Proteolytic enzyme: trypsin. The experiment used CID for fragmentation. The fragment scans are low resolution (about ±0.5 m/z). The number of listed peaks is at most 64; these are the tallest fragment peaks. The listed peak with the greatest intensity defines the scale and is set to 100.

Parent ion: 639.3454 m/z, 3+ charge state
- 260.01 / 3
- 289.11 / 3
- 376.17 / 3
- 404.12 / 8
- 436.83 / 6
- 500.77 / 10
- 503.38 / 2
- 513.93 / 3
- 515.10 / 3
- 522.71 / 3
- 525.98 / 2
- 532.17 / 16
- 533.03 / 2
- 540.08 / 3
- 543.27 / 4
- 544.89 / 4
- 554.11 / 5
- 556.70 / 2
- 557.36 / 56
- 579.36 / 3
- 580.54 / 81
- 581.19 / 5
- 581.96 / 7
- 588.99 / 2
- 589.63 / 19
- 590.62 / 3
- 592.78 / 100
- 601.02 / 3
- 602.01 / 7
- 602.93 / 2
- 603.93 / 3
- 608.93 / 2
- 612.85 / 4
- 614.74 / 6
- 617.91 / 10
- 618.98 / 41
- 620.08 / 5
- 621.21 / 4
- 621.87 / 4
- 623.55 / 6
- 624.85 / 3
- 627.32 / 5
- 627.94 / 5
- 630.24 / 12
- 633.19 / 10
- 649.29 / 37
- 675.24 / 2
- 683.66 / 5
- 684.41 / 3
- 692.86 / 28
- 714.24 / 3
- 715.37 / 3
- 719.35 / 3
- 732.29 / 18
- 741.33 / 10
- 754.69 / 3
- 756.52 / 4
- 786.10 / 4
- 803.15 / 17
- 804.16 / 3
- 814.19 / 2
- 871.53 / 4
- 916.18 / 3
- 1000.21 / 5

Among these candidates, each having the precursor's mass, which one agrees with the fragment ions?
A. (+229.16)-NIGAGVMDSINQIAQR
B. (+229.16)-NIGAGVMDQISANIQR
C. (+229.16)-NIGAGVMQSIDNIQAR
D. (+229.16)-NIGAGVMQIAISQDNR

Final answer: D, (+229.16)-NIGAGVMQIAISQDNR. Matching b and y ions: 3 for A, 4 for B, 6 for C and 11 for D.

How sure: confident, 99%
Annotated peaks: y2 at 289.11; y3 at 404.12; b8^2+ at 500.77; y9^2+ at 522.71; y4 at 532.17; y4 iso1 at 533.03; b9^2+ at 557.36; b10^2+ at 592.78; p-H2O^3+ at 633.19; b11^2+ at 649.29; b12^2+ or y13-H2O^2+ at 692.86; y6-H2O at 714.24; y6 at 732.29; b6 at 741.33; y7 at 803.15; y7 iso1 at 804.16